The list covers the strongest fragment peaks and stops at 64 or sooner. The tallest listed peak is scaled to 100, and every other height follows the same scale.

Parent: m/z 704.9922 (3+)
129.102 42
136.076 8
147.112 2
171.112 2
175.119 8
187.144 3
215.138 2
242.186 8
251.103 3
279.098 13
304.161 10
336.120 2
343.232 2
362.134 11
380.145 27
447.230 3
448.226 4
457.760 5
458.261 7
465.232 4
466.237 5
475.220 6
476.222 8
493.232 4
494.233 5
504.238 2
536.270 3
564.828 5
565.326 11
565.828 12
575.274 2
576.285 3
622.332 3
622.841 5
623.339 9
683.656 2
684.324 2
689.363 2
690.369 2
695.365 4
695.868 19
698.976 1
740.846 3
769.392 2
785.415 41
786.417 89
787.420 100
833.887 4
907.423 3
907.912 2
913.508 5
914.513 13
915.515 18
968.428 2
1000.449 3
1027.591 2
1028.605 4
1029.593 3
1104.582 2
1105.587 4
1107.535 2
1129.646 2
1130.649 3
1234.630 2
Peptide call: LGEM(ox)WNSTAAEDKQPYEK (0.90)
Formula: C91H137N23O33S
Calculated monoisotopic mass: 2111.9470 Da
Error: +3.7 ppm
Bond coverage: 8 of 17
Order not shown by the fragments: N6-A9, A10-Q14, P15-E17
Fragment ions:
129.10 y1-H2O
136.08 immonium Y
147.11 y1
171.11 b2
536.27 y4
683.66 parent-CH4SO 3+
698.98 parent-H2O 3+
740.85 y13 2+
833.89 y14 2+
907.42 y15 2+
1000.45 y17 2+
1107.54 y9

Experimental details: Derived from Scophthalmus maximus. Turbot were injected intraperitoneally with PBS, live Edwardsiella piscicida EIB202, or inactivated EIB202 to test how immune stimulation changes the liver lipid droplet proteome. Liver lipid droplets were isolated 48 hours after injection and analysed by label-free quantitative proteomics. Sample conditions: material: liver lipid droplets; time: 48 hours post-injection; treatment: PBS injection (control). Proteins were proteolysed with trypsin. Note that the data were acquired on Q Exactive HF with HCD fragmentation.